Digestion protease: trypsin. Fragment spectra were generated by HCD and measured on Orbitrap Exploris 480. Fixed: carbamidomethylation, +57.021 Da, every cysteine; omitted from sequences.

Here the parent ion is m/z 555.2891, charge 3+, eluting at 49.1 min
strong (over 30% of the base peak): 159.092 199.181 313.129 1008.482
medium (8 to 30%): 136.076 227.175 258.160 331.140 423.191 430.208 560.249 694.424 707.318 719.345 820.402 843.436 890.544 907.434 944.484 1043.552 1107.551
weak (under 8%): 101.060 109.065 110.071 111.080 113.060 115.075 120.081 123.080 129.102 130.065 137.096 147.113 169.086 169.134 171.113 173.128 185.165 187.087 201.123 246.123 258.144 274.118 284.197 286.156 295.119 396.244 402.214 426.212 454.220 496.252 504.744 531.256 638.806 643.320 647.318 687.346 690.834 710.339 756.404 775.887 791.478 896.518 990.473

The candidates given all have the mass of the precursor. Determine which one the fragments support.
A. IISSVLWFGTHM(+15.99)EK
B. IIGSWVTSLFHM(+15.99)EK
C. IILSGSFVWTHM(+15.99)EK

IIGSWVTSLFHM(+15.99)EK, choice B.

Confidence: secure, 99%
Peak labels: Imm-H = 110.071, Imm-F = 120.081, y1-H2O = 129.102, y1 = 147.113, Imm-W = 159.092, IG internal = 171.113, VT-CO internal = 173.128, a2 = 199.181, VT internal = 201.123, b2 = 227.175, SW-CO internal = 246.123, y2-H2O = 258.144, WV-CO internal = 258.160, SW internal = 274.118, b3 = 284.197, WV internal = 286.156, GSW-H2O internal = 313.129, GSW internal = 331.140, y3 = 423.191, GSWV internal = 430.208, y7^2 = 454.220, y4-CH4SO = 496.252, y8^2 = 504.744, y4 = 560.249, y10-NH3^2 = 638.806, y5-CH4SO = 643.320, y10^2 = 647.318, y12-CH4SO^2 = 687.346, y11^2 = 690.834, y5 = 707.318, y12-H2O^2 = 710.339, y12^2 = 719.345, y6-CH4SO = 756.404, y13^2 = 775.887, y6 = 820.402, y7-CH4SO = 843.436, y7 = 907.434, y8-CH4SO = 944.484, y8-H2O = 990.473, y8 = 1008.482, y9-CH4SO = 1043.552, y9 = 1107.551